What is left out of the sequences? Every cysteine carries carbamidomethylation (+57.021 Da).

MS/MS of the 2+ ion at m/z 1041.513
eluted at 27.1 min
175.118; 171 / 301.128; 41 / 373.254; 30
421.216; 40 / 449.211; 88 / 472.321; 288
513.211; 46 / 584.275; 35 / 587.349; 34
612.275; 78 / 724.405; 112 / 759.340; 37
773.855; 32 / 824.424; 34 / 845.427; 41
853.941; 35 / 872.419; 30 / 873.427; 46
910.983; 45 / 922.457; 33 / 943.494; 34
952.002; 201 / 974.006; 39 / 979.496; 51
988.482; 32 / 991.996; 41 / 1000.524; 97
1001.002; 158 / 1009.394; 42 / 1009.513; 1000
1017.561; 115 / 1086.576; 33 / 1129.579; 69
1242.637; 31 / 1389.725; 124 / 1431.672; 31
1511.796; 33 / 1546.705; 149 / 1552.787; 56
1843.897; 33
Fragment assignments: 175.118 (y1+ +R), 373.254 (y3+ +VV), 472.321 (y4+ +V), 587.349 (y5+ +D), 724.405 (y6+ +H), 1017.561 (y8+ +HR), 853.941 (y13++), 513.211 (b4+), 1129.579 (y9-NH3+), 1389.725 (y11-NH3+), 1552.787 (y12-NH3+), 845.427 (y13-NH3++), 449.211 (b4-CH4SO+), 612.275 (b5-CH4SO+), 759.340 (b6-CH4SO+), 872.419 (b7-CH4SO+), 1546.705 (b12-CH4SO+), 1009.513 (precursor-CH4SO++)
Suggested sequence: DM(ox)IHYFIEHRHDVVVR
Confidence: high
Modifications: oxidation on M2
Explained intensity: 68%
Backbone bonds with an ion: 8 of 15
Species: Flavobacterium johnsoniae
Measured neutral mass: 2081.011 Da

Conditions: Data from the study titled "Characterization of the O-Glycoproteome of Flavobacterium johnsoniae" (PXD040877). The biological source of the sample is Flavobacterium johnsoniae UW101. Sample details: strain: UW101; material: soluble fraction; extract: SDS-PAGE gel bands, trypsin digest. Proteolysis: trypsin. The spectra were recorded on Orbitrap Fusion Lumos.